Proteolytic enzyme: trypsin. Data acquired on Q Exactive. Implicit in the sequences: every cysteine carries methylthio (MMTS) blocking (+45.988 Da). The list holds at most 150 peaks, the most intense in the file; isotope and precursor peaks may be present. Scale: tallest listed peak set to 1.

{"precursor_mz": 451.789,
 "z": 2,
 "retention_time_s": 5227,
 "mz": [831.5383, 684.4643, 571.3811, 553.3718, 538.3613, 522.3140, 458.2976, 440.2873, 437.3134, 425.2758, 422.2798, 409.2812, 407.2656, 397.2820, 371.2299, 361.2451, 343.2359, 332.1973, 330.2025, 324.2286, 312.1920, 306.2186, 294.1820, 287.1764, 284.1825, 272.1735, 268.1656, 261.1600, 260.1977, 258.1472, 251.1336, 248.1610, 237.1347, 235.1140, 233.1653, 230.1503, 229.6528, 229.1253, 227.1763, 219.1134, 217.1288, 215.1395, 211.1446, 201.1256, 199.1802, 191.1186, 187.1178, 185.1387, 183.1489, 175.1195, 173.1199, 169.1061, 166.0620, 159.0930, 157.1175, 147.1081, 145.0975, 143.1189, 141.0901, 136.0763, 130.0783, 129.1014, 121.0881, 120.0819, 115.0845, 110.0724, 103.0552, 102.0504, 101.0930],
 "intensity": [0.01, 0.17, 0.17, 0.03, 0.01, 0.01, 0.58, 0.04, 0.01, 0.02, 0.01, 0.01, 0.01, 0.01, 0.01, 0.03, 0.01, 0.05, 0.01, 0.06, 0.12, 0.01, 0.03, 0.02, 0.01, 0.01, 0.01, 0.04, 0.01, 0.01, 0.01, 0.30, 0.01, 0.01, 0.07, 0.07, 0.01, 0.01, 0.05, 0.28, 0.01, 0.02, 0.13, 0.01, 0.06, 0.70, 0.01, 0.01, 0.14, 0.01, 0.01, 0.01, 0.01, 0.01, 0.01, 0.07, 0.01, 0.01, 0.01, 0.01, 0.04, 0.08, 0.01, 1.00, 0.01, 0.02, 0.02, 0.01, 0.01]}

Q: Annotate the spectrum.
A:
248.16 y2 +TK
361.25 y3 +I
458.30 y4 +P
229.65 y4^2
571.38 y5 +L
684.46 y6 +L
831.54 y7 +F
219.11 b2 +AF
332.20 b3 +L
129.10 y1-H2O
230.15 y2-H2O
343.24 y3-H2O
440.29 y4-H2O
553.37 y5-H2O
407.27 y7-H2O^2
191.12 a2
183.15 internal LP-CO
199.18 internal LL-CO
211.14 internal LP
215.14 internal IT
227.18 internal LL
233.17 internal FL-CO
261.16 internal FL
294.18 internal PIT-H2O
312.19 internal PIT
324.23 internal LLP
425.28 internal LPIT
437.31 internal LLPI
120.08 imm. F

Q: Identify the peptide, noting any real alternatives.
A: AFLLPITK (0.99)

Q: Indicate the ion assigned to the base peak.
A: mz=120.0819; ion=imm. F; description=the immonium ion of phenylalanine

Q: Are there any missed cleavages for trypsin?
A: Missed cleavages: none.

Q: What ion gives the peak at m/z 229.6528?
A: Identity of m/z 229.6528: y4^2 - the last 4 residues (PITK), charge 2+.

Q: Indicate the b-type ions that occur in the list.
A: b2 and b3.